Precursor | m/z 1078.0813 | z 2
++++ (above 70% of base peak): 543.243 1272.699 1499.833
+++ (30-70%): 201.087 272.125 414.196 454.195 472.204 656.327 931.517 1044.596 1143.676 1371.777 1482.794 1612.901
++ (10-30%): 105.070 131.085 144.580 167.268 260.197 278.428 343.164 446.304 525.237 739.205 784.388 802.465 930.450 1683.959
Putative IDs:
1) EAAEAAIQVEVLEN[Deamidated]LQSVLK, probability 0.55
2) EAAEAAIQVEVLENLQ[Deamidated]SVLK, probability 0.40
The doubt is over which residue is modified.
From protein: ATP synthase subunit delta, mitochondrial (ATP16, Q12165)
Protein's organism: Saccharomyces cerevisiae
Peak labels (top candidate):
y13: 1499.83
y11: 1272.70
b6: 543.24
y9: 1044.60
y12: 1371.78
b3: 272.13
b5-H2O: 454.20
y14: 1612.90
y8: 931.52
y10: 1143.68
b2: 201.09
b5: 472.20
y13-NH3: 1482.79
b7: 656.33
y7: 802.47
y15: 1683.96
b6-H2O: 525.24
b8: 784.39
y4: 446.30
y2: 260.20
int(AAEA): 343.16

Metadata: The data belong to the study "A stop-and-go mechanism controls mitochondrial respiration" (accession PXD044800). This one is from Saccharomyces cerevisiae. Digestion of the proteins employed trypsin. Spectrometer: Orbitrap Exploris 480.